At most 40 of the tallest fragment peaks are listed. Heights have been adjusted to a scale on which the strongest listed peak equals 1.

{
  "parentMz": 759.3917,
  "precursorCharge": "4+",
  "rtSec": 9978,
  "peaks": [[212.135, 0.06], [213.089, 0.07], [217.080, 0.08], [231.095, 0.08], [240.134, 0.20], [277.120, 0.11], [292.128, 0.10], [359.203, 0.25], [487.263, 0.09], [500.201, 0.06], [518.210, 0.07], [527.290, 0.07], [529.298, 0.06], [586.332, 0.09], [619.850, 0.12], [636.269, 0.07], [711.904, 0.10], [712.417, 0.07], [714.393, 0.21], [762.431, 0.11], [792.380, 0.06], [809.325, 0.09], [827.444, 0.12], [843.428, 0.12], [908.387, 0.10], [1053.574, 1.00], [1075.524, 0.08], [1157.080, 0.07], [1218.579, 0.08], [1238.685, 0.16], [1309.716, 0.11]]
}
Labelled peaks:
  213.089 int ET-18
  217.080 int SE
  231.095 int ET
  277.120 int FE
  292.128 int YQ
  359.203 y3
  487.263 y4
  500.201 b5-18
  518.210 b5
  527.290 y10(2+)
  586.332 y5
  619.850 y11(2+)
  711.904 y13(2+)
  714.393 y7
  762.431 y14(2+)
  809.325 b7
  843.428 y8
  908.387 b8
  1053.574 y10
  1238.685 y11
  1309.716 y12
Top candidate: ASETEYQVVDLFETLAK(+57.02)PLEGAVQPSR (probable, 90%)
Mods: carbamidomethylation on K17
Chemical formula: C134H212N34O46
Calculated monoisotopic mass: 3033.5295 Da
Precursor mass error: +2.7 ppm
Bonds covered: 13 of 26
Residues the ladder does not order: A1-E5, Y6-Q7, V9-E13, P18-L19, G21-A22, P25-R27

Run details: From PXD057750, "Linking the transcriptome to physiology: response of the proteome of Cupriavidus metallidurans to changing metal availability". Taxon: Cupriavidus metallidurans CH34. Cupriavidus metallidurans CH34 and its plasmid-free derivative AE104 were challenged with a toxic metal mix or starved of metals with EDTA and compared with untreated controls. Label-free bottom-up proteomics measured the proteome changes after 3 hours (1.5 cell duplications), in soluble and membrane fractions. Recorded for this sample: medium: Tris-buffered mineral salt medium with sodium gluconate. Peptides were produced with trypsin as the protease. Setup: Orbitrap Exploris 480, HCD.